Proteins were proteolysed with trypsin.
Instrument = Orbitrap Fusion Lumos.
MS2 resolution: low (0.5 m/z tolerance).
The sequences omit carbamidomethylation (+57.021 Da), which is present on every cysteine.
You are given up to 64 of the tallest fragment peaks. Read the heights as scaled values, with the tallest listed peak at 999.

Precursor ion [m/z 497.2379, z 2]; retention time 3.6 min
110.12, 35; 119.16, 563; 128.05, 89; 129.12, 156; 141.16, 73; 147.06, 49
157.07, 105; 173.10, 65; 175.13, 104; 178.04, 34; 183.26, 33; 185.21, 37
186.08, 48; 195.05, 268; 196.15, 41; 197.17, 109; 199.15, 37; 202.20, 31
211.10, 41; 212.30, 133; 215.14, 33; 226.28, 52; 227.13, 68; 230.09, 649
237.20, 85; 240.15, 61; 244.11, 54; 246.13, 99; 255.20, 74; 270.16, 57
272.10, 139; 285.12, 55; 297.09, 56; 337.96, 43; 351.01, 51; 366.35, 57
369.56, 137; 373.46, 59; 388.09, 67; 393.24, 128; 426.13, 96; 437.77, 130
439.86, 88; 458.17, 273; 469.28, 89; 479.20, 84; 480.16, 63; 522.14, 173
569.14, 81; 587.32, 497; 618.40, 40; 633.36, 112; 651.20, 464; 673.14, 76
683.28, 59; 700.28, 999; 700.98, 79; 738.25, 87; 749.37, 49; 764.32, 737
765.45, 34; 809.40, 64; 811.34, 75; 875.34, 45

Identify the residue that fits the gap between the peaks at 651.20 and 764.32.
It works out to 113.12, which fits leucine or isoleucine (L/I) (residue mass 113.08).

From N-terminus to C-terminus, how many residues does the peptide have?
8 residues long.

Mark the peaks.
175.13 -> y1 +R | 246.13 -> y2 +A | 393.24 -> y3 +M[Oxidation] | 522.14 -> y4 +E | 651.20 -> y5 +E | 764.32 -> y6 +I | 230.09 -> b2 +TQ | 157.07 -> y1-H2O | 875.34 -> y7-NH3 | 437.77 -> y7-H2O++ | 202.20 -> a2 | 765.45 -> y6 13C

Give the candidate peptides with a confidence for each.
TQIEEM[Oxidation]AR
Probability correct: 99%

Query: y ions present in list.
y1, y2, y3, y4, y5 and y6.

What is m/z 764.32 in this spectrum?
The ion y6 accounts for m/z 764.32: the last 6 residues (IEEMAR), charge 1+.